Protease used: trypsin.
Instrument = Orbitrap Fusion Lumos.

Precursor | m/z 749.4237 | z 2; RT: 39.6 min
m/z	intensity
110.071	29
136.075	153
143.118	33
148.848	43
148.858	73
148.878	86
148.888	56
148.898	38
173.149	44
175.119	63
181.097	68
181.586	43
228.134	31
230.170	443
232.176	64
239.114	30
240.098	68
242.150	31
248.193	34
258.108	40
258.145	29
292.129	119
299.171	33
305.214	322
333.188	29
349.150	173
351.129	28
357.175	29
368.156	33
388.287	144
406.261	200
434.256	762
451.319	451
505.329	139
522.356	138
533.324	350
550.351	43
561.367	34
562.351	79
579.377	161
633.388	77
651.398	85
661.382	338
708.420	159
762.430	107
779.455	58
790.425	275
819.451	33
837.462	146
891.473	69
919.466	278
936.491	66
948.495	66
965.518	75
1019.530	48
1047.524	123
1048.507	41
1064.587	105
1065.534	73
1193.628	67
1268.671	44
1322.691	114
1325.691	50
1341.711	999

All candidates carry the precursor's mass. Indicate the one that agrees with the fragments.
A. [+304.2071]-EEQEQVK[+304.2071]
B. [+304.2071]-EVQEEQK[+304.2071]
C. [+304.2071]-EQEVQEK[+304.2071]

B: [+304.2071]-EVQEEQK[+304.2071].

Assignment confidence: confident
Annotation: 228.134: int(VQ), 240.098: int(QE-H2O), 258.108: int(QE), 305.214: whole tag, 357.175: int(VQE), 406.261: a1, 434.256: b1, 451.319: y1, 505.329: a2, 533.324: b2, 561.367: y2-H2O, 562.351: y2-NH3, 579.377: y2, 633.388: a3, 661.382: b3, 708.420: y3, 762.430: a4, 790.425: b4, 819.451: y4-H2O, 837.462: y4, 891.473: a5, 919.466: b5, 948.495: y5-NH3, 965.518: y5, 1019.530: a6, 1047.524: b6, 1064.587: y6